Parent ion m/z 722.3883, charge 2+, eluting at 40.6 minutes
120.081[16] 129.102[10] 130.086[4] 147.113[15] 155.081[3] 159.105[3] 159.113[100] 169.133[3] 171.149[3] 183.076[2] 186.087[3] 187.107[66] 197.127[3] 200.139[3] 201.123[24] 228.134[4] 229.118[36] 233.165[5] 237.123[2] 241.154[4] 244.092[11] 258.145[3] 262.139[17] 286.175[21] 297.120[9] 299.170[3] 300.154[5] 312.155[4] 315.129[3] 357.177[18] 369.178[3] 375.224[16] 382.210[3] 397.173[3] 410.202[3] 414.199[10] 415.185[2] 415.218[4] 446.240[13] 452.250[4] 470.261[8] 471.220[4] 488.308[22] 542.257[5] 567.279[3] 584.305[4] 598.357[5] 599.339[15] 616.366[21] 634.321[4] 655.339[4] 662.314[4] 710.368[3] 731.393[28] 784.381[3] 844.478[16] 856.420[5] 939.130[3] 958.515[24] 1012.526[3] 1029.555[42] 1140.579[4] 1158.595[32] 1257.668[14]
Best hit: SVVEANLDQLLDK, 99%
Mods: none | Precursor error: +0.3 ppm | Intensity explained: 84% | Bonds covered: 11 of 12 | Neutral mass: 1442.762 Da
Interpreted peaks: y1 (147.113); y2 (262.139); y3 (375.224); y4 (488.308); y5 (616.366); y6 (731.393); y7 (844.478); y8 (958.515); y9 (1029.555); y10 (1158.595); y11 (1257.668); b2 (187.107); b3 (286.175); b4 (415.218); y1-H2O (129.102); y1-NH3 (130.086); y5-H2O (598.357); y5-NH3 (599.339); y9-NH3 (1012.526); y10-H2O (1140.579); a2 (159.113); int AN (186.087); int NL-CO (200.139); int VE-CO (201.123); int NL (228.134); int VE (229.118); int DQ (244.092); int EAN-H2O (297.120); int ANL (299.170); int VEA (300.154); int EAN (315.129); int LDQ (357.177); int VEAN (414.199); int LDQL (470.261); int NLDQ (471.220)

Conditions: Proteolysis: trypsin. Run on Orbitrap Fusion.